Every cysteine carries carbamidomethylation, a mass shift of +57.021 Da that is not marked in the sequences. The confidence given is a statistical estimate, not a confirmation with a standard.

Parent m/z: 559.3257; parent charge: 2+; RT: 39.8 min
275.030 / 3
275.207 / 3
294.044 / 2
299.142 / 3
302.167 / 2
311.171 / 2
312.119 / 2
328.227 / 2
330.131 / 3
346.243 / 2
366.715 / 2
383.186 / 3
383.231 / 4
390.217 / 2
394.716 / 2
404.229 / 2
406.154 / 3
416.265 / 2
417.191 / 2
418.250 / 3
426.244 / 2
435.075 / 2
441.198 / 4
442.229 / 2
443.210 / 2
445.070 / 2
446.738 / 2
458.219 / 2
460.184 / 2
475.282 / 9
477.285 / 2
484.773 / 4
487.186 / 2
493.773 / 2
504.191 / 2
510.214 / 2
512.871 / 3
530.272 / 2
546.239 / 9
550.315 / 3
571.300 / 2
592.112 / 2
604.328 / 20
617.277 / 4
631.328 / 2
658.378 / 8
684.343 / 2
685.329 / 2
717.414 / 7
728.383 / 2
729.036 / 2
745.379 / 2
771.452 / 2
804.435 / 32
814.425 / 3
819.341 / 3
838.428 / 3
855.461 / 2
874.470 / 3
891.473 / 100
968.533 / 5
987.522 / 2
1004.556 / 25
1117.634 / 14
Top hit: LLSSLEEAKK (prob. 99%)
Mods: none; Chemical formula: C49H88N12O17; Calculated mass: 1116.6390 Da; Precursor error: -2.0 ppm; Protein match: Clusterin (CLU, P17697); Precursor neutral mass: 1116.637 Da; Cleavage: one end was not made by the enzyme; Order taken from the database: none
Ions assigned: 275.207 [y2], 346.243 [y3], 383.231 [b4-18], 443.210 [internal LEEA], 458.219 [internal EEAK], 475.282 [y4], 493.773 [y9-18^2+], 550.315 [p-18^2+], 604.328 [y5], 717.414 [y6], 804.435 [y7], 891.473 [y8], 987.522 [y9-17], 1004.556 [y9], 1117.634 [p]

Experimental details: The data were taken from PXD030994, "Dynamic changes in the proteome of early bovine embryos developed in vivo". The biological source of the sample is Bos taurus. Sample conditions: strain: Holstein (donor dams); material: pooled embryos; setting: developed in vivo; time: 8-12 cell stage. The peptides come from proteins digested with trypsin. For these measurements the instrument was timsTOF Pro.